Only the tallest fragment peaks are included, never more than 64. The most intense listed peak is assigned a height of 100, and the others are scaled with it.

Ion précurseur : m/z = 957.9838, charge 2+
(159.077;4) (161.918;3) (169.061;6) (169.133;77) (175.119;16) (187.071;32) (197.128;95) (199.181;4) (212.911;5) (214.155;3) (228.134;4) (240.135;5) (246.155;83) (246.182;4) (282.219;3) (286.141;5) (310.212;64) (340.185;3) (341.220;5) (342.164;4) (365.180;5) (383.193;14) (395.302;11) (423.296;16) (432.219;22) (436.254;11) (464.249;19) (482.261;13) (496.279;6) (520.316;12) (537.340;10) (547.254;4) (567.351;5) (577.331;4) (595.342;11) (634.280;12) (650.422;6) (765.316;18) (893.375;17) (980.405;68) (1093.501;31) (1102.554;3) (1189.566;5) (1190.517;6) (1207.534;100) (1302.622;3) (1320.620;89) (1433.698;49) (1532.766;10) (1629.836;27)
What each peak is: y1 +R (175.119), y2 +A (246.155), y4 +AD (432.219), y5 +D (547.254), y6 +S (634.280), y7 +M (765.316), y8 +Q (893.375), y9 +S (980.405), y10 +L (1093.501), y11 +N (1207.534), y12 +I (1320.620), y13 +I (1433.698), y14 +V (1532.766), y15 +P (1629.836), b2 +EG (187.071), b3 +V (286.141), b4 +P (383.193), b5 +V (482.261), b6 +I (595.342), y11-NH3 (1190.517), y12-H2O (1302.622), b2-H2O (169.061), b4-H2O (365.180), b5-H2O (464.249), b6-H2O (577.331), a2 (159.077), a6 (567.351), int(VP-CO) (169.133), int(VP) (197.128), int(IN) (228.134), int(PVI) (310.212), int(IIN) (341.220), int(PVII) (423.296), int(PVIIN) (537.340), int(PVIINL) (650.422)
Candidate peptides:
* EGVPVIINLSQMSDADAR (confidence 99%)
PTMs: none
Theoretical neutral mass: 1913.9517 Da
Mass error: +0.7 ppm
Cleavages seen: 15 of 17
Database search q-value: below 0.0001
Measured neutral mass: 1913.953 Da
Residues the ladder does not order: E1-G2, A15-D16

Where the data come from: Sample source (organism): Microbacterium sp. Conditions of this sample: strain: HG3. Enzymatic digestion was performed using trypsin. Mass spectrometer: Q Exactive HF.